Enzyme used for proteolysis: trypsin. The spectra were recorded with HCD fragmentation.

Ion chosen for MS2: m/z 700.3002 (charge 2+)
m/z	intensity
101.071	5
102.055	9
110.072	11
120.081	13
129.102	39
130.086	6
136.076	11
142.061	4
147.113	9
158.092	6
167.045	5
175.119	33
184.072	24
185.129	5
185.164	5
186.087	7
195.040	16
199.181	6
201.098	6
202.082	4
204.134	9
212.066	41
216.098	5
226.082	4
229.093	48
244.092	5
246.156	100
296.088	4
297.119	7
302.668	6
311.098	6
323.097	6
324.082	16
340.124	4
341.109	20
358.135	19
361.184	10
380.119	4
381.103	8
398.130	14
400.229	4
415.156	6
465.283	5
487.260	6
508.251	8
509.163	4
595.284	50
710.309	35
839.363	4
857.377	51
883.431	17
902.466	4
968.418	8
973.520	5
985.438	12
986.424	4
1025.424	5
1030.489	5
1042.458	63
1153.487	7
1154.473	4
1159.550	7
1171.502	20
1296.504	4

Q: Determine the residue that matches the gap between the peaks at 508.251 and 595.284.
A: They sit 87.033 apart, and that matches serine (S) (residue mass 87.032).

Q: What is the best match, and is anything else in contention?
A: NNEGQFDSFDAR
Probability correct: 99%

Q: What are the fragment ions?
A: 246.156 [y(2)] | 1042.458 [y(9)] | 857.377 [y(7)] | 595.284 [y(5)] | 229.093 [b(2)] | 212.066 [b(2)-NH3] | 710.309 [y(6)] | 175.119 [y(1)] | 1171.502 [y(10)] | 341.109 [b(3)-NH3] | 358.135 [b(3)] | 398.130 [b(4)-NH3] | 120.081 [immonium F] | 985.438 [y(8)] | 361.184 [y(3)] | 102.055 [immonium E] | 968.418 [y(8)-NH3] | 508.251 [y(4)] | 186.087 [int. GQ] | 1153.487 [y(10)-H2O] | 201.098 [a(2)] | 158.092 [y(1)-NH3] | 415.156 [b(4)] | 244.092 [int. NE] | 101.071 [immonium Q] | 1025.424 [y(9)-NH3] | 216.098 [int. NE-CO] | 1154.473 [y(10)-NH3] | 226.082 [int. NE-H2O] | 340.124 [b(3)-H2O] | 839.363 [y(7)-H2O]

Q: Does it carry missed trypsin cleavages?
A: None were missed.

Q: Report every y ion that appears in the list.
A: y1, y2, y3, y4, y5, y6, y7, y8, y9 and y10.